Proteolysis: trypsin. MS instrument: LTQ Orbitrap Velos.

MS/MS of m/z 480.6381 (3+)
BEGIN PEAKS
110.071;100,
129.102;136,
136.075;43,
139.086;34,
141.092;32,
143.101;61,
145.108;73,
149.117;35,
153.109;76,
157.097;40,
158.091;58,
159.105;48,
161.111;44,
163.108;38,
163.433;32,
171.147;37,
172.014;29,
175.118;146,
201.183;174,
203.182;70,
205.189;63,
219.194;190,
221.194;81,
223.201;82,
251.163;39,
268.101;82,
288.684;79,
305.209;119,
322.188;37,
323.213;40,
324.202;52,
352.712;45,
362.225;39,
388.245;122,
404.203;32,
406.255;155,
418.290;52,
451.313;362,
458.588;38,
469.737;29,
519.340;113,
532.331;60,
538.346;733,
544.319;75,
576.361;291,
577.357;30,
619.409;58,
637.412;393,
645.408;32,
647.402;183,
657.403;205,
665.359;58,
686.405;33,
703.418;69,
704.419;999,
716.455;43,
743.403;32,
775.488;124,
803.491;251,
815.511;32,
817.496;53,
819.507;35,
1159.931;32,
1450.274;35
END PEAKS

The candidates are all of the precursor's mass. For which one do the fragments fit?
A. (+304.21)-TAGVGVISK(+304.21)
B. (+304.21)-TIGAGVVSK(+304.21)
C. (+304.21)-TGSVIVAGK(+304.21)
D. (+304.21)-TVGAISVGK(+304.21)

B - (+304.21)-TIGAGVVSK(+304.21). b and y ions matched: 3 for A, 9 for B, 2 for C and 2 for D.

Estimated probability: 99%
Labelled peaks:
704.419 b5
538.346 y2
637.412 y3
451.313 y1
576.361 b3
803.491 b6
647.402 b4
406.255 b1
129.102 GV-28 internal
775.488 y5-18
388.245 y5-18^2
305.209 cleaved tag
519.340 b2
619.409 y3-18
157.097 GV internal
686.405 b5-18